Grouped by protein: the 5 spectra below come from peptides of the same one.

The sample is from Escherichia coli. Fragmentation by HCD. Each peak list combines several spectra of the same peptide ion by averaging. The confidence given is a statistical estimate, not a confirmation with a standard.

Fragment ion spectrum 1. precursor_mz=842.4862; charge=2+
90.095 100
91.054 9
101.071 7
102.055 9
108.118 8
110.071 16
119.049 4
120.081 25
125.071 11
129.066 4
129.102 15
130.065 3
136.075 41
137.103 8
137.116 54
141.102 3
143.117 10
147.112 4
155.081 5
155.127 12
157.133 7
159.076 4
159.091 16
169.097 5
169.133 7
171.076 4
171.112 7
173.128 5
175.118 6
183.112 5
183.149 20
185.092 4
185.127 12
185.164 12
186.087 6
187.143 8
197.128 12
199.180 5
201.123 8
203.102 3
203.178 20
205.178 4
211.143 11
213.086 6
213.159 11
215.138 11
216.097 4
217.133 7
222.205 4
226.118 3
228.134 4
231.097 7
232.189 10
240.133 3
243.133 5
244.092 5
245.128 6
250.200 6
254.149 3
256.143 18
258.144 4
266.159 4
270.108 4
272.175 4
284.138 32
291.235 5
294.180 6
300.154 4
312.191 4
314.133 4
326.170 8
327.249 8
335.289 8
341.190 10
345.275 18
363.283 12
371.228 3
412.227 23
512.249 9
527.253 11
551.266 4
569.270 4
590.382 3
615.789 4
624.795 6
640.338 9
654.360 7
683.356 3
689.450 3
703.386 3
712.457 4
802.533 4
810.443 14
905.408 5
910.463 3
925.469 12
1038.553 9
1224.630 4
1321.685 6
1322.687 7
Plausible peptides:
- K[+8.0142]LLPWIDGLLDAGEK[+8.0142] 99%
Fragment assignments: 102.055 -> imm(E); 137.116 -> y1-18; 155.127 -> y1; 159.091 -> imm(W); 222.205 -> a2; 232.189 -> b2-18; 250.200 -> b2; 266.159 -> y2-18; 335.289 -> a3; 341.190 -> y3; 345.275 -> b3-18; 363.283 -> b3; 412.227 -> y4; 527.253 -> y5; 640.338 -> y6; 810.443 -> y8; 925.469 -> y9; 1038.553 -> y10; 1224.630 -> y11; 1321.685 -> y12; 1322.687 -> y12+i

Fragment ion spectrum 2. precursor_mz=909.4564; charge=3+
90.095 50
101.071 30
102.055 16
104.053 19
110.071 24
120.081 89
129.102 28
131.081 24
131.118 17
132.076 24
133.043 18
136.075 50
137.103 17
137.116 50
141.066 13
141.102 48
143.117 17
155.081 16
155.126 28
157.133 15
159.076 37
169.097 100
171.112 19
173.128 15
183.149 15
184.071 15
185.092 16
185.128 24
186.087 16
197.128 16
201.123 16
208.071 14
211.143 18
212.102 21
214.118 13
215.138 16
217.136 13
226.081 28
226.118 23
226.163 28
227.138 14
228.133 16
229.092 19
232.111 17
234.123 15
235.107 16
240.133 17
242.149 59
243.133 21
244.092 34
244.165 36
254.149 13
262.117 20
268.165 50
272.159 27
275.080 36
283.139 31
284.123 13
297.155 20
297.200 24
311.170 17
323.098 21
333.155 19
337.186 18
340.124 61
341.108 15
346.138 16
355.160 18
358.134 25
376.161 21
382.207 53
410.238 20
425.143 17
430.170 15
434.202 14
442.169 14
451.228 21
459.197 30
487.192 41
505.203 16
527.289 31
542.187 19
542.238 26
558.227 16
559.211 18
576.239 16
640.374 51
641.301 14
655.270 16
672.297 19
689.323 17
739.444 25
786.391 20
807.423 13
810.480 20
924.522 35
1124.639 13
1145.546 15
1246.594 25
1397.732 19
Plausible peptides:
- ENNFALPAVNC[+57.0215]VGTDSINAVLETAAK[+8.0142] 99%
Fragment assignments: 102.055 -> a1; 120.081 -> imm(F); 133.043 -> imm(C(cam)); 137.116 -> y1-18; 155.126 -> y1; 226.081 -> b2-18; 226.163 -> y2; 244.092 -> b2; 268.165 -> int(PAV); 297.200 -> y3; 333.155 -> int(NFA); 340.124 -> b3-18; 341.108 -> b3-17; 358.134 -> b3; 376.161 -> int(NNF); 382.207 -> int(PAVN); 487.192 -> b4-18; 505.203 -> b4; 527.289 -> y5; 542.238 -> int(PAVNC[+57.0215]); 558.227 -> b5-18; 559.211 -> b5-17; 576.239 -> b5; 640.374 -> y6; 641.301 -> int(PAVNC[+57.0215]V); 672.297 -> b6-17; 689.323 -> b6; 739.444 -> y7; 810.480 -> y8; 924.522 -> y9; 1124.639 -> y11; 1397.732 -> y14

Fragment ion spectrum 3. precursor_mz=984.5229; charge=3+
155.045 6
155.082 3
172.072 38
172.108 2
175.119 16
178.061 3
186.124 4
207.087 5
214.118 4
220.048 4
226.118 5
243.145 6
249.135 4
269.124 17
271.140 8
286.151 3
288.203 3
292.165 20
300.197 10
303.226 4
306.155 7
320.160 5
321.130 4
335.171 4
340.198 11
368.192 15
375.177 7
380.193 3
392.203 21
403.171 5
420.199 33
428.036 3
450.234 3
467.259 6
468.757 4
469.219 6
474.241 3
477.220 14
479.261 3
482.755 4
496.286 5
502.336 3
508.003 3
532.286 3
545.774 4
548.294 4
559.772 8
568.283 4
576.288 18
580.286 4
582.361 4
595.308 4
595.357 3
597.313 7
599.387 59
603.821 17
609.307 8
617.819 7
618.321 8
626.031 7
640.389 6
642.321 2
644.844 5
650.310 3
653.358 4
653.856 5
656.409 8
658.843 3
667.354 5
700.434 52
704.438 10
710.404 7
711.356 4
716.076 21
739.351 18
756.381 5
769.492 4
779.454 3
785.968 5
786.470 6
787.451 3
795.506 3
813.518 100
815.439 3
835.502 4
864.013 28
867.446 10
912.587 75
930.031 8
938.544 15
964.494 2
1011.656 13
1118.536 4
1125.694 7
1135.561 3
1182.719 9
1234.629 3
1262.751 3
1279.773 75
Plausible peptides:
- FTIAASFGNVH[+79.9663]GVYKPGNVVLTPTILR 99%
Fragment assignments: 155.082 -> int(PG); 172.072 -> int(GN); 175.119 -> y1; 186.124 -> int(NV-28); 214.118 -> int(NV); 269.124 -> int(PGN); 271.140 -> int(GNV); 288.203 -> y2; 292.165 -> int(YK); 300.197 -> y5^2; 320.160 -> int(GVY); 368.192 -> int(PGNV); 467.259 -> int(PGNVV); 502.336 -> y4; 582.361 -> y5-17; 599.387 -> y5; 640.389 -> y12^2; 700.434 -> y6; 704.438 -> y13^2; 785.968 -> y14^2; 786.470 -> y14^2+i; 795.506 -> y7-18; 813.518 -> y7; 835.502 -> y15^2; 864.013 -> y16^2; 912.587 -> y8; 1011.656 -> y9; 1125.694 -> y10; 1182.719 -> y11; 1262.751 -> y12-17; 1279.773 -> y12

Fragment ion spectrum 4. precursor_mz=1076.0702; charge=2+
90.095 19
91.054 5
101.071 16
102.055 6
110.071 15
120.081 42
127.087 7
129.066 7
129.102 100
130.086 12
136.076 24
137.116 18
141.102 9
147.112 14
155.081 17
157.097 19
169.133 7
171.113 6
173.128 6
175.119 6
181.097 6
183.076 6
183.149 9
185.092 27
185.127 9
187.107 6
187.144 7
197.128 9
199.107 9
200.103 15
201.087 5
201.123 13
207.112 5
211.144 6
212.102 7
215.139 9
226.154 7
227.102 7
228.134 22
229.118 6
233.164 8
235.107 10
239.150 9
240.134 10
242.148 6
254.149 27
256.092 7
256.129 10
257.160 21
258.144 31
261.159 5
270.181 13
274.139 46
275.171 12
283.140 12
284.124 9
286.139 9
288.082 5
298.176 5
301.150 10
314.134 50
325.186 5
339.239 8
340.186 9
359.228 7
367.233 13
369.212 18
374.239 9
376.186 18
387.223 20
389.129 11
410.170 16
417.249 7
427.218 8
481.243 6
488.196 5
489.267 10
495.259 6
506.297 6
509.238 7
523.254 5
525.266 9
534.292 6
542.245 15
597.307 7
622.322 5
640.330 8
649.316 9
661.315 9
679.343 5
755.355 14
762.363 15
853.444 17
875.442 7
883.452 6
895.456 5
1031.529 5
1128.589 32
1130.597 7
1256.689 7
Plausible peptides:
- SK[+58.0055]IFDFVKPGVITGDDVQK 99%
Fragment assignments: 101.071 -> imm(Q); 120.081 -> imm(F); 129.102 -> y1-18; 130.086 -> y1-17; 147.112 -> y1; 254.149 -> int(PGV); 256.129 -> b2-18; 257.160 -> y2-18; 258.144 -> y2-17; 270.181 -> int(GVI); 274.139 -> b2; 275.171 -> y2; 288.082 -> int(GDD); 359.228 -> a3; 367.233 -> int(PGVI); 369.212 -> b3-18; 374.239 -> y3; 376.186 -> int(IFD); 387.223 -> b3; 389.129 -> int(TGDD); 410.170 -> int(FDF); 489.267 -> y4; 506.297 -> a4; 509.238 -> int(FDFV); 523.254 -> int(IFDF); 534.292 -> b4; 649.316 -> b5; 661.315 -> y6; 762.363 -> y7; 875.442 -> y8; 895.456 -> b7; 1031.529 -> y10; 1128.589 -> y11; 1256.689 -> y12

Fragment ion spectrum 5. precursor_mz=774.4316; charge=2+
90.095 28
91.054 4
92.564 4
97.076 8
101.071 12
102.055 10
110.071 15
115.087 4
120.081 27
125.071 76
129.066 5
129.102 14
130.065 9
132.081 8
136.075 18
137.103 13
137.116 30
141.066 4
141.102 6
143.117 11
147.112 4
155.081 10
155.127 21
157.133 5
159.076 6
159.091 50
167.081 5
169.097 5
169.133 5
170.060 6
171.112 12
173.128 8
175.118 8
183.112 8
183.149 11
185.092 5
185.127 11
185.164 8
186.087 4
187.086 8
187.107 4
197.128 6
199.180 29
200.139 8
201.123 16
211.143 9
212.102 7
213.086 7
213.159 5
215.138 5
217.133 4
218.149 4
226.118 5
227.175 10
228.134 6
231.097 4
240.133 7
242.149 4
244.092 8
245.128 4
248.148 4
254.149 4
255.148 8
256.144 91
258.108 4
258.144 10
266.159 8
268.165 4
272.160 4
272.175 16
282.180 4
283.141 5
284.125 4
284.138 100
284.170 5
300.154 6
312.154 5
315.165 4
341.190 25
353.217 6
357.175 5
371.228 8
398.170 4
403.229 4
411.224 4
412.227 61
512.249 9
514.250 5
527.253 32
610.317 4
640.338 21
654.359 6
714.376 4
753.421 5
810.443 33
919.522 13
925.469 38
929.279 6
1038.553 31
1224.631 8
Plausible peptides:
- LLPWIDGLLDAGEK[+8.0142] 99%
Fragment assignments: 102.055 -> imm(E); 137.116 -> y1-18; 155.127 -> y1; 159.091 -> imm(W); 199.180 -> a2; 227.175 -> b2; 244.092 -> int(DAG); 258.108 -> int(AGE); 266.159 -> y2-18; 284.170 -> y2; 300.154 -> int(LDA); 341.190 -> y3; 357.175 -> int(LDAG); 412.227 -> y4; 512.249 -> int(PWID); 527.253 -> y5; 640.338 -> y6; 753.421 -> y7; 810.443 -> y8; 925.469 -> y9; 1038.553 -> y10; 1224.631 -> y11

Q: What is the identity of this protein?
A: Fructose-bisphosphate aldolase class 2 (fbaA, P0AB71).

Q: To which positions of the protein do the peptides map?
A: SKIFDFVKPGVITGDDVQK (2-20), ENNFALPAVNCVGTDSINAVLETAAK (27-52), KLLPWIDGLLDAGEK (115-129), LLPWIDGLLDAGEK (116-129), FTIAASFGNVHGVYKPGNVVLTPTILR (217-243).

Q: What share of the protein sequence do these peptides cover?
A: Sequence coverage: 87/359 residues, 24%.